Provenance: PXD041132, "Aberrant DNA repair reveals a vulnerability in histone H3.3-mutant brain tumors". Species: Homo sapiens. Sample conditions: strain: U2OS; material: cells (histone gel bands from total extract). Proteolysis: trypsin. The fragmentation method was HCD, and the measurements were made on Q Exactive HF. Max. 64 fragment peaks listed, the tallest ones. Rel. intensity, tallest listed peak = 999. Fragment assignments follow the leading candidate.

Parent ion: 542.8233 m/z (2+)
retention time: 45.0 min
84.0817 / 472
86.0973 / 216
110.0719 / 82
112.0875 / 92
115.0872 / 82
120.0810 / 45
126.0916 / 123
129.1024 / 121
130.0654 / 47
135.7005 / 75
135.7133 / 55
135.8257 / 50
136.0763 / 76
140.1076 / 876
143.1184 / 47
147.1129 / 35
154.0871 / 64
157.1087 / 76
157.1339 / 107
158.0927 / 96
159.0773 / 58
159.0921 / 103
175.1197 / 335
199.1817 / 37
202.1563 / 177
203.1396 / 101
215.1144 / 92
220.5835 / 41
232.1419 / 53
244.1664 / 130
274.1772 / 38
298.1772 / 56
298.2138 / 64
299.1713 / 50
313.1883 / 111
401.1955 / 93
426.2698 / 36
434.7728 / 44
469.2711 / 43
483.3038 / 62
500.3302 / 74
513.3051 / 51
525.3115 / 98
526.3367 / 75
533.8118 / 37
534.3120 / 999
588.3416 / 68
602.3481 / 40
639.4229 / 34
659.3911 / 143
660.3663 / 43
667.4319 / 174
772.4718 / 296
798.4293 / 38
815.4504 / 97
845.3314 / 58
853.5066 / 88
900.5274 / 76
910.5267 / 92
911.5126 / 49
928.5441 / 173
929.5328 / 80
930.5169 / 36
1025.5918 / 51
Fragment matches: 534.3120 p-NH3(2+) | 175.1197 y1 | 86.0973 imm L/I | 667.4319 b5 | 928.5441 y7 | 159.0921 imm W | 815.4504 y6 | 158.0927 y1-NH3 | 401.1955 y3-NH3 | 910.5267 b7 | 215.1144 y2-NH3 | 112.0875 imm R-NH3 | 853.5066 b6 | 157.1087 y1-H2O | 483.3038 b4 | 232.1419 y2 | 911.5126 y7-NH3 | 602.3481 y4 | 798.4293 y6-NH3 | 533.8118 p-H2O(2+)
Rank 1: RLNVK[+56.0262]WGR [0.90]
Modifications: propionylation on K5
Share of listed intensity explained: 40%
Cleavages seen: 6 of 7
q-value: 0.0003
Organism: Homo sapiens
Precursor neutral mass: 1083.632 Da